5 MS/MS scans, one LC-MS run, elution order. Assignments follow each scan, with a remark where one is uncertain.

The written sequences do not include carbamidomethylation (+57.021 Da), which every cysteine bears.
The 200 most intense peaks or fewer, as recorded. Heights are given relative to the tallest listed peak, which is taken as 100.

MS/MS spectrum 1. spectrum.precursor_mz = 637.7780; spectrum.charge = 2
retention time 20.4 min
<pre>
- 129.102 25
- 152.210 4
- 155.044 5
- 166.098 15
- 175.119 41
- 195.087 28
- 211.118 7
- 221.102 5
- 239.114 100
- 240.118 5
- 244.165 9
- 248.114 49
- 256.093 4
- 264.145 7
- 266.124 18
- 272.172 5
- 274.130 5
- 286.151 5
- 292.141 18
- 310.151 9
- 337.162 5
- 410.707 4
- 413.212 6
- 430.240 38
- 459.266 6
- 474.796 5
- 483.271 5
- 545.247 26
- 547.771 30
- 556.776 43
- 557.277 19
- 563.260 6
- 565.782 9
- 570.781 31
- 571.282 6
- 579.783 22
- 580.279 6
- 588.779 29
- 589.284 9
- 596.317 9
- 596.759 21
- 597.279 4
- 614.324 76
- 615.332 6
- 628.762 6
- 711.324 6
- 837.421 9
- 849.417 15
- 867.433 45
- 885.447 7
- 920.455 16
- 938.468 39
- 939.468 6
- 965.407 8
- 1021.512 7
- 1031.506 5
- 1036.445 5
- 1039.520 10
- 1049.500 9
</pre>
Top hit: HTAPSS(+79.97)PSPGTR, moderate; else HTAPS(+79.97)SPSPGTR, very low
The site of the modification is ambiguous.
Fragment assignments under the best match:
175.119  y1
211.118  a2
221.102  b2-H2O
239.114  b2
240.118  b2 iso1
292.141  b3-H2O
310.151  b3
413.212  y4-NH3
430.240  y4
563.260  b6-H3PO4
596.317  y6-H2O
614.324  y6
615.332  y6 iso1
867.433  y9-H3PO4
938.468  y10-H3PO4
939.468  y10-H3PO4 iso1
965.407  y9
1036.445  y10
1039.520  y11-H3PO4

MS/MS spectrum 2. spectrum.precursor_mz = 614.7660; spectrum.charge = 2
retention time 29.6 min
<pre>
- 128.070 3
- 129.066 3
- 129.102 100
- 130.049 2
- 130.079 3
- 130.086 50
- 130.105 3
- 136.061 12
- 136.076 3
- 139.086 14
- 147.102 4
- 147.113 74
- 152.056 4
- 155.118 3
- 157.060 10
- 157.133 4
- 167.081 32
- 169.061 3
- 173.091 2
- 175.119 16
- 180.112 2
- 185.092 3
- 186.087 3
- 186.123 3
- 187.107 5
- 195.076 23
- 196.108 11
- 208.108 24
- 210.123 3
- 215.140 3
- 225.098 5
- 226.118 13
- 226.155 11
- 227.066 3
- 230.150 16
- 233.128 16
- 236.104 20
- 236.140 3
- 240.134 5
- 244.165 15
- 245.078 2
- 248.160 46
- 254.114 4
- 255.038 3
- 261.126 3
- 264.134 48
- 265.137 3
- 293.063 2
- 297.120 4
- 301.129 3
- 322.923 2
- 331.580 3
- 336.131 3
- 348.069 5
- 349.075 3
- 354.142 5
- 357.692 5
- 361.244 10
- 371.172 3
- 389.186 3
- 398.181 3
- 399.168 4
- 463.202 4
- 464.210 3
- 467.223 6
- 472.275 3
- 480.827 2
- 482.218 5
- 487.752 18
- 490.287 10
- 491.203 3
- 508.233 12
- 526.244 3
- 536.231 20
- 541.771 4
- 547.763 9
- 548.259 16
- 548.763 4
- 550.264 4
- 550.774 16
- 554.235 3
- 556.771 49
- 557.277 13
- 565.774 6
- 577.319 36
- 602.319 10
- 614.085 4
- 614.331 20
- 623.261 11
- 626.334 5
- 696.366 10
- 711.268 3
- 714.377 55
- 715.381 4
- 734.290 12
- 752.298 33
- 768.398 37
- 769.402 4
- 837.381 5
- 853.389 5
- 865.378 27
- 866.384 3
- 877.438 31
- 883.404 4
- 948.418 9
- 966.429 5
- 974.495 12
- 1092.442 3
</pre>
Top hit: SS(+79.97)PYHSELTK, moderate; else S(+79.97)SPYHSELTK, very low
The site of the modification is ambiguous.
Fragment assignments under the best match:
129.102  y1-H2O
130.086  y1-NH3
136.076  imm(Y)
147.113  y1
157.060  b2-H3PO4
230.150  y2-H2O
248.160  y2
254.114  b3-H3PO4
255.038  b2
336.131  internal HSE-H2O
354.142  internal HSE
357.692  y6^2
361.244  y3
398.181  internal PYH
467.223  internal HSEL
472.275  y4-H2O
487.752  y8^2
490.287  y4
554.235  b5-H3PO4
565.774  precursor-H3PO4^2
577.319  y5
696.366  y6-H2O
714.377  y6
715.381  y6 iso1
877.438  y7
974.495  y8

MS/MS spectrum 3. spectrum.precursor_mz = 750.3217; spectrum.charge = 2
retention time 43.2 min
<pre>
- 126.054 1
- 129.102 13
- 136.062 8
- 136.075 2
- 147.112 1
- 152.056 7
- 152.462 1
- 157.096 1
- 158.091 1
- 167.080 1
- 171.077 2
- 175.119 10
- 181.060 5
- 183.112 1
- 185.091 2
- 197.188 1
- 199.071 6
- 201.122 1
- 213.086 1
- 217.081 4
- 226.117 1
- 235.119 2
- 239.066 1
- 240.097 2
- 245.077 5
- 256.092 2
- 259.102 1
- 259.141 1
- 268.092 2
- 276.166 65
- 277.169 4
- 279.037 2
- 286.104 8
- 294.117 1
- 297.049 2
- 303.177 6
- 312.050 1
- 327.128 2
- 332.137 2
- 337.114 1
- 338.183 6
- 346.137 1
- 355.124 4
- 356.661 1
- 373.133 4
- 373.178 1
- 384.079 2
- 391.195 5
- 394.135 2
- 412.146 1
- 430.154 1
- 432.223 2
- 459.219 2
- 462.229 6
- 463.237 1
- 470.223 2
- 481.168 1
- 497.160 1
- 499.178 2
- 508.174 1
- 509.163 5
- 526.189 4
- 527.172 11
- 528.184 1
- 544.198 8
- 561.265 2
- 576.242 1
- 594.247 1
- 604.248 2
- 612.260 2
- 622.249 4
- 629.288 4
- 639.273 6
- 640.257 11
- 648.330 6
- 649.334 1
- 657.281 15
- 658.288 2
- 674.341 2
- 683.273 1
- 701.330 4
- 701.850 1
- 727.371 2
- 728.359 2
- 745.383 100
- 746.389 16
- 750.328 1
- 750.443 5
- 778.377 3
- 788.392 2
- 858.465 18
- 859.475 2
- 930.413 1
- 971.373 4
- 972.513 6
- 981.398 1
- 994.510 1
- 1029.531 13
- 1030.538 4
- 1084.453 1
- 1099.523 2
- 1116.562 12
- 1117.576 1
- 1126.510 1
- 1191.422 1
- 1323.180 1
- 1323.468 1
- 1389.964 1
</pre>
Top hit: S(+79.97)ESSGNLPSVADTR, high; else SES(+79.97)SGNLPSVADTR, very low
The site of the modification is ambiguous.
Fragment assignments under the best match:
157.096  internal PS-CO
158.091  y1-NH3
167.080  internal PS-H2O
175.119  y1
185.091  internal PS
199.071  b2-H3PO4
217.081  internal ES
259.102  internal SGN
259.141  y2-NH3
276.166  y2
277.169  y2 iso1
279.037  b2-H2O
286.104  b3-H3PO4
297.049  b2
346.137  internal SSGN
373.133  b4-H3PO4
384.079  b3
391.195  y3
430.154  b5-H3PO4
462.229  y4
463.237  y4 iso1
470.223  internal PSVAD
544.198  b6-H3PO4
648.330  y6
649.334  y6 iso1
657.281  b7-H3PO4
658.288  b7-H3PO4 iso1
701.330  precursor-H3PO4^2
727.371  y7-H2O
728.359  y7-NH3
745.383  y7
746.389  y7 iso1
858.465  y8
859.475  y8 iso1
972.513  y9
1029.531  y10
1030.538  y10 iso1
1116.562  y11
1126.510  b12-H3PO4

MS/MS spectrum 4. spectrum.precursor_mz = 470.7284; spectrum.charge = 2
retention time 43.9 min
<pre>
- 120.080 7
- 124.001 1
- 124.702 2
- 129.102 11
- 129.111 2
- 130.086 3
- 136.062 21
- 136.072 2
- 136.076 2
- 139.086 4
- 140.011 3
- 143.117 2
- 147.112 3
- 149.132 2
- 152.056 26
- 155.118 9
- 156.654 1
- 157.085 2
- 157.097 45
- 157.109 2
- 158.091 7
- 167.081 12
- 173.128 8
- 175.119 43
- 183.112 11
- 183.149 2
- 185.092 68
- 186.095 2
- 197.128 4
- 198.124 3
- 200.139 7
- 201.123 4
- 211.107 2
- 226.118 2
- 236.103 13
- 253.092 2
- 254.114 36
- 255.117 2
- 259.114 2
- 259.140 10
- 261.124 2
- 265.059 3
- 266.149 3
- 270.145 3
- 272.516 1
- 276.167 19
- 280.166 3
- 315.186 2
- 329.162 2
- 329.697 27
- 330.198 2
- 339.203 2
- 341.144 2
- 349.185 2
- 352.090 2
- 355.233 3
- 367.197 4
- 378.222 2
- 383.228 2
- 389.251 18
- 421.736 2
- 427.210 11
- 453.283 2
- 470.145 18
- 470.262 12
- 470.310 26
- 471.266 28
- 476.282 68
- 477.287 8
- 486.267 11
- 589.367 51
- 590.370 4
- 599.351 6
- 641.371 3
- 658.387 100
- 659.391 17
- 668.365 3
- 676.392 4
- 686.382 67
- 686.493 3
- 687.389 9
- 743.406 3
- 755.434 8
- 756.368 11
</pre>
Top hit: SPS(+79.97)LSLTR, very high
Fragment assignments:
157.097  a2
157.109  y1-H2O
158.091  y1-NH3
167.081  b2-H2O
173.128  internal LS-CO
175.119  y1
183.112  internal LS-H2O
185.092  b2
186.095  b2 iso1
201.123  internal LS
254.114  b3-H3PO4
255.117  b3-H3PO4 iso1
259.140  y2-NH3
265.059  internal PS(+79.97)
276.167  y2
329.697  y6-H3PO4^2
330.198  y6-H3PO4^2 iso1
352.090  b3
367.197  b4-H3PO4
378.222  y7-H3PO4^2
389.251  y3
421.736  precursor-H3PO4^2
427.210  y7^2
476.282  y4
477.287  y4 iso1
589.367  y5
590.370  y5 iso1
658.387  y6-H3PO4
659.391  y6-H3PO4 iso1
668.365  b7-H3PO4
755.434  y7-H3PO4
756.368  y6

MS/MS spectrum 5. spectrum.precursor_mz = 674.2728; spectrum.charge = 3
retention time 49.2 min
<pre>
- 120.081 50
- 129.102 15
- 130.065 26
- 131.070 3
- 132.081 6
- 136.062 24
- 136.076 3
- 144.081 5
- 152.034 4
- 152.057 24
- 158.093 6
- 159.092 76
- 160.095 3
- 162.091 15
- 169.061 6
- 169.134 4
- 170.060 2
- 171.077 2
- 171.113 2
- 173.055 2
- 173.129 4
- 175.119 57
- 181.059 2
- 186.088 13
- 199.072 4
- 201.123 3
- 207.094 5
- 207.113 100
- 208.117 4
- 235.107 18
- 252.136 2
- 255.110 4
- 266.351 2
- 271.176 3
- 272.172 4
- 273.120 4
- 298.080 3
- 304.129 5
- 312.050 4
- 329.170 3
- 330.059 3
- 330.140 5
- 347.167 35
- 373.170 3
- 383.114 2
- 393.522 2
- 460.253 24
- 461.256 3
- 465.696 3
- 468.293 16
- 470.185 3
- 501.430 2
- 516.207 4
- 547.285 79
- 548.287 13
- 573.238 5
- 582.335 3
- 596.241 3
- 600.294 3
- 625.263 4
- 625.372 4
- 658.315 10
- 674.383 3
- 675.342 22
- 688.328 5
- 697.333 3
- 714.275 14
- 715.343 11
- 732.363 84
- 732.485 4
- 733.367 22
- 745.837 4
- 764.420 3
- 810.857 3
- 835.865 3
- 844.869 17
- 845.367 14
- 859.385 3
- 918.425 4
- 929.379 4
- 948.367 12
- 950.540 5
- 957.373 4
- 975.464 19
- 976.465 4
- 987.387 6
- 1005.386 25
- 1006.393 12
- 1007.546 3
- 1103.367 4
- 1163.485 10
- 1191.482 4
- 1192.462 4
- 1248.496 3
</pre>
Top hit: SFS(+79.97)EDREDGWGQSLGDR, very high
Fragment assignments:
120.081  imm(F)
158.093  y1-NH3
159.092  imm(W)
160.095  imm(W) iso1
171.113  internal LG
173.055  internal DG
173.129  internal SL-CO
175.119  y1
186.088  internal GQ
201.123  internal SL
207.113  a2
208.117  a2 iso1
235.107  b2
273.120  y2-NH3
304.129  b3-H3PO4
329.170  y6-H2O^2
330.140  y3-NH3
347.167  y3
373.170  internal SLGD
460.253  y4
461.256  y4 iso1
516.207  internal DRED
547.285  y5
548.287  y5 iso1
596.241  b10-H3PO4^2
658.315  y6-NH3
688.328  y12^2
715.343  y7-NH3
732.363  y7
733.367  y7 iso1
745.837  y13^2
844.869  y15-H3PO4^2
845.367  y15-H3PO4^2 iso1
948.367  b8-H3PO4
975.464  y9
976.465  y9 iso1
1005.386  b9-H3PO4
1006.393  b9-H3PO4 iso1
1103.367  b9
1191.482  b10-H3PO4
1248.496  b11-H3PO4

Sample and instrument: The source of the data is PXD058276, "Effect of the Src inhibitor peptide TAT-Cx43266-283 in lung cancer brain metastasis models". Organism: Mus musculus. Sample conditions: extract: phosphopeptides (titanium dioxide enrichment). enzyme=trypsin. Note that the instrument was Q Exactive.